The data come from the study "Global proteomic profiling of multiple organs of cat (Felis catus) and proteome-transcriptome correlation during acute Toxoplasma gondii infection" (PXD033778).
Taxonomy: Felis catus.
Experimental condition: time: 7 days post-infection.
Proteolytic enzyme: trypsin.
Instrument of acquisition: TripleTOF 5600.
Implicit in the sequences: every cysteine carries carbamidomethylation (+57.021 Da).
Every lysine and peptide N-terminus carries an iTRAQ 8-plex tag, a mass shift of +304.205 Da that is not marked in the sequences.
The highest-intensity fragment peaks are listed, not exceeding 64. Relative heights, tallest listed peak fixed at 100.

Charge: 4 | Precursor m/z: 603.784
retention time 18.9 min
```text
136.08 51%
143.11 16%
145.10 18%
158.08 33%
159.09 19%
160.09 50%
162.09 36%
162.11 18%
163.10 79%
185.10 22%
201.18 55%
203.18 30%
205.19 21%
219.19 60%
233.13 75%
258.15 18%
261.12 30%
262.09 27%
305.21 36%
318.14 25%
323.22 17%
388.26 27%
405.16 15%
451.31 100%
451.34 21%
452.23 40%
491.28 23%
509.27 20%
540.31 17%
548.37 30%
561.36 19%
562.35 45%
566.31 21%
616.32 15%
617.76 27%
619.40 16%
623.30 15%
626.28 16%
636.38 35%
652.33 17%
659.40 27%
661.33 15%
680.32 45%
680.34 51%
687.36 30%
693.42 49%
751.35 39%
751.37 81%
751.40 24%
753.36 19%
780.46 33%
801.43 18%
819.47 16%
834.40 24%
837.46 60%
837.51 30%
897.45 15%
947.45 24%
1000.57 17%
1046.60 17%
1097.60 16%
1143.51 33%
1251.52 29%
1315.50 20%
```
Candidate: M[+15.9949]GGGGAM[+15.9949]NMGDPYGSGGQK
Confidence: likely
Runners-up: M[+15.9949]GGGGAMNM[+15.9949]GDPYGSGGQK (unlikely)
From protein: RRM domain-containing protein (SFPQ, A0ABI7ZG06)
Residues: 606-624
Precursor neutral mass: 2411.107 Da
What each peak is (first sequence):
136.08,Imm-Y
305.21,cleaved tag
318.14,internal PYG
451.31,y1+
509.27,b2+
561.36,y2-H2O+
562.35,y2-NH3+
623.30,b4+
680.34,b5+
693.42,y4+
751.37,b6+
780.46,y5+
819.47,y6-H2O+
837.46,y6+
1097.60,y8+
1143.51,b9+